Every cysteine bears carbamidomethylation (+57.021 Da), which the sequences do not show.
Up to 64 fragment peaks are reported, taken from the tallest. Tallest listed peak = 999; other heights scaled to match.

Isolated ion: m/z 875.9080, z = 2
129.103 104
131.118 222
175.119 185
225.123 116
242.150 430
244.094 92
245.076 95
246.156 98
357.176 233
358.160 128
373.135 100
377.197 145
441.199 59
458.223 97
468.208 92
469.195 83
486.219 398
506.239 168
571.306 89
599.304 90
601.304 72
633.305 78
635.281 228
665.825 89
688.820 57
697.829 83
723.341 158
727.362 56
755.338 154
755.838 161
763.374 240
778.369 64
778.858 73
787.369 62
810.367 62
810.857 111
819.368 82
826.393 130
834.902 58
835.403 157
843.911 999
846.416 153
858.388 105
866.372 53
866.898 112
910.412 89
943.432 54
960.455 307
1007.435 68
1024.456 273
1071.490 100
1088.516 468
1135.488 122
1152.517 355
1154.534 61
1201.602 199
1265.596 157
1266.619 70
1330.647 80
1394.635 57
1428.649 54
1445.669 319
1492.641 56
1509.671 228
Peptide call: LQDEIQNM[Oxidation]KEEMAR (confident)
Mods: oxidation on M8
Formula: C70H119N21O27S2
Monoisotopic mass: 1749.8026 Da
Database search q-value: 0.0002
From protein: Vimentin (VIM, P08670)
Position in protein: 365-378
Residues the ladder does not order: none
Peaks accounted for:
129.103 104 none
131.118 222 none
175.119 185 y1
225.123 116 b2-NH3
242.150 430 b2
244.094 92 internal-QD
245.076 95 internal-DE
246.156 98 y2
357.176 233 b3
358.160 128 internal-DEI
373.135 100 internal-QDE
377.197 145 y3
441.199 59 none
458.223 97 a4
468.208 92 b4-H2O
469.195 83 b4-NH3
486.219 398 b4
506.239 168 y4
571.306 89 a5
599.304 90 b5
601.304 72 y10-CH4SO^2+
633.305 78 y10^2+
635.281 228 y5
665.825 89 y11-CH4SO^2+
688.820 57 y11-H2O^2+
697.829 83 y11^2+
723.341 158 y12-CH4SO^2+
727.362 56 b6
755.338 154 y12^2+
755.838 161 y12^2+ iso1
763.374 240 y6
778.369 64 none
778.858 73 none
787.369 62 y13-CH4SO^2+
810.367 62 y13-H2O^2+
810.857 111 y13-NH3^2+
819.368 82 y13^2+
826.393 130 none
834.902 58 none
835.403 157 none
843.911 999 precursor-CH4SO^2+
846.416 153 y7-CH4SO
858.388 105 none
866.372 53 none
866.898 112 precursor-H2O^2+
910.412 89 y7
943.432 54 none
960.455 307 y8-CH4SO
1007.435 68 y8-NH3
1024.456 273 y8
1071.490 100 none
1088.516 468 y9-CH4SO
1135.488 122 y9-NH3
1152.517 355 y9
1154.534 61 none
1201.602 199 y10-CH4SO
1265.596 157 y10
1266.619 70 none
1330.647 80 y11-CH4SO
1394.635 57 y11
1428.649 54 none
1445.669 319 y12-CH4SO
1492.641 56 y12-NH3
1509.671 228 y12

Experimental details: The sample comes from Homo sapiens. Conditions of this sample: material: dermis (de-epithelialized skin); extract: 0.5 M sodium chloride (loosely bound ECM fraction). Digestion: trypsin. The instrument used was Q Exactive.